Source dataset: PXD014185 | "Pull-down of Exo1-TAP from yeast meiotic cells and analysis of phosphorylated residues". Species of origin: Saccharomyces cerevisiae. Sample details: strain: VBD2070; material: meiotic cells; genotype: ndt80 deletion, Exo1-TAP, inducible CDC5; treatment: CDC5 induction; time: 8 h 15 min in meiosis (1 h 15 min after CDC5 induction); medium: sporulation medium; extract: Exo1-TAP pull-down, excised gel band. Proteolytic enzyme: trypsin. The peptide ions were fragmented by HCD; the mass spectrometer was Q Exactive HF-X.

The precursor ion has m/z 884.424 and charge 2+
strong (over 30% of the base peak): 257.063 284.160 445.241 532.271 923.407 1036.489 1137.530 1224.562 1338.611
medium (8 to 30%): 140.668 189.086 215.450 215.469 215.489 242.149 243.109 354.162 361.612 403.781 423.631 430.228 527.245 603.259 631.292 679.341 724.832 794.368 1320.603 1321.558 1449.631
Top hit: TSIQNSTLEDFSPSNK
ID confidence: 99%
Molecular formula: C74H118N20O30 | Backbone bonds with an ion: 10 of 15 | Protein match: Cell division control protein 25 (CDC25, P04821) | Protein's organism: Saccharomyces cerevisiae | Neutral mass: 1766.833 Da
Ions assigned: 445.241 [y4] | 532.271 [y5] | 679.341 [y6] | 794.368 [y7] | 923.407 [y8] | 1036.489 [y9] | 1137.530 [y10] | 1224.562 [y11] | 1338.611 [y12] | 189.086 [b2] | 430.228 [b4] | 1320.603 [y12-H2O] | 1449.631 [y13-NH3] | 724.832 [y13-H2O++] | 284.160 [b3-H2O] | 527.245 [b5-NH3] | 242.149 [int. IQ] | 243.109 [int. QN]